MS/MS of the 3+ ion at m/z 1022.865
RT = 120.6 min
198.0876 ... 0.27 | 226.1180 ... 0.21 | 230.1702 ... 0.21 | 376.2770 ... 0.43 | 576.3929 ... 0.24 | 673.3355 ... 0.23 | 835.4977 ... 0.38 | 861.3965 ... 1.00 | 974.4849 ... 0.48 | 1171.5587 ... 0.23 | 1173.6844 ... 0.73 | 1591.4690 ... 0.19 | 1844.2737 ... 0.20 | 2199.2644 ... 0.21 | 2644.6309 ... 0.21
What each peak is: 376.2770 y1, 576.3929 y3, 835.4977 y5, 1173.6844 y8, 673.3355 b5, 861.3965 b7, 974.4849 b8, 1171.5587 b10-18, 226.1180 internal PQ, 230.1702 tag ion
Peptide call: [TMT6plex]-DGVGDGMLQSVVDYEVPQIMQSIK[TMT6plex]
Confidence: good
Could also be: none close
Modifications: a TMT 6/10/11-plex tag on the N-terminus and a TMT 6/10/11-plex tag on K24
Molecular formula: C128[13C]8H222N30[15N]2O43S2
Share of listed intensity explained: 79%
Protein match: Piwi-like protein 1 (piwil1, Q8UVX0)
Location: 699-722
Taxon: Danio rerio
Measured neutral mass: 3065.573 Da
Order not fixed by the main ion series: D1-D5, G6-M7, Q9-V16, P17-I19, M20-Q21, S22-I23

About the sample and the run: The sample analysed here came from Danio rerio. Sample conditions: material: testis; time: 21 days exposure. The enzyme used for digestion was trypsin. These spectra were measured on Q Exactive.